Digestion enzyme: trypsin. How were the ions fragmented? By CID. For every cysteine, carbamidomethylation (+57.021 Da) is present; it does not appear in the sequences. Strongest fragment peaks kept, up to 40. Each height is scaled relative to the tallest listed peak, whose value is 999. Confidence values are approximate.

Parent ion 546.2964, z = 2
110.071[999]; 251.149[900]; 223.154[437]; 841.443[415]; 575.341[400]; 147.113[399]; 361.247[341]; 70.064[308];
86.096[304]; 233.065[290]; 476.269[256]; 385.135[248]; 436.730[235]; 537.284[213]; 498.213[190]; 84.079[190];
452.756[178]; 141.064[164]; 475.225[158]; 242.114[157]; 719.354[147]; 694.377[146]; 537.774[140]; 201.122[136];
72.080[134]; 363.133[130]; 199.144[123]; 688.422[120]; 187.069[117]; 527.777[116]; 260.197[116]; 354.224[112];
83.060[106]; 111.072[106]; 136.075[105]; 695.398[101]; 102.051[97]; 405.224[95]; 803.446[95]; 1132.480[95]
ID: HLFLPSSYK [good, 95%]
Residues the ladder does not order: H1-L2, L4-S6, S7-Y8
Peak annotations: imm(P) 70.064, imm(L/I) 86.096, imm(H) 110.071, imm(Y) 136.075, y_1 147.113, a_2 223.154, b_2 251.149, p-H2O++ 537.284, y_6 694.377, b_6 695.398, y_7 841.443